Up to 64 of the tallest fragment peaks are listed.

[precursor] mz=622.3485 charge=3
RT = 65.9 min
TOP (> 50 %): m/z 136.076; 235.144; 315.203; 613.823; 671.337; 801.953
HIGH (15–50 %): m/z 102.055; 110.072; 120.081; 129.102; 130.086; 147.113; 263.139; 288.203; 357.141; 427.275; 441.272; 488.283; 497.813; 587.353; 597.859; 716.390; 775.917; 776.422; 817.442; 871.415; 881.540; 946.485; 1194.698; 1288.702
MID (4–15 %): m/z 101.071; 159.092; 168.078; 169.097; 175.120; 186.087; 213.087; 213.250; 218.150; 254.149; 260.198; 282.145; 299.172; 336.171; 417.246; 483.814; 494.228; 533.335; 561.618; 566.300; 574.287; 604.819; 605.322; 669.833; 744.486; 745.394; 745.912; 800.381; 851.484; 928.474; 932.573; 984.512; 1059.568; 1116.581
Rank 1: YVLIRVHLAEPSGDPAK
Match probability: 99%
PTMs: none
Molecular formula: C85H137N23O24
Monoisotopic mass: 1864.0207 Da
Mass error: +1.6 ppm
Explained intensity: 64%
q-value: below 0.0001
Protein match: 14 kDa phosphohistidine phosphatase (Phpt1, Q9DAK9)
Position in protein: 21-37
Protein's organism: Mus musculus
Observed mass: 1864.024 Da
Residues the ladder does not order: L3-V6, S12-D14
Peak identities:
  147.113 y1
  218.150 y2
  315.203 y3
  574.287 y6
  671.337 y7
  336.171 y7^2
  800.381 y8
  871.415 y9
  984.512 y10
  801.953 y15^2
  851.484 y16^2
  263.139 b2
  744.486 b6
  881.540 b7
  441.272 b7^2
  497.813 b8^2
  533.335 b9^2
  1194.698 b10
  597.859 b10^2
  775.917 b14^2
  129.102 y1-H2O
  130.086 y1-NH3
  235.144 a2
  169.097 internal PA
  213.087 internal DP
  357.141 internal PSGD
  102.055 imm(E)
  110.072 imm(H)
  136.076 imm(Y)
  776.422 b14^2 iso1
Probable second peptide in the scan: QGLETEVAELR/2 at m/z 622.83, with y1 175.120, b2 186.087, y2 288.203, b3 299.172, y3 417.246, y4 488.283, y5 587.353, y6 716.390, y7 817.442, y8 946.485, y9 1059.568

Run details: The sample under study is from Mus musculus. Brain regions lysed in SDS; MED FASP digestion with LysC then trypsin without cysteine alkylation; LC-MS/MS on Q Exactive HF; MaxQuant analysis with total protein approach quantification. Digestion was done with trypsin. The spectra come from Q Exactive HF, and fragmentation was by HCD.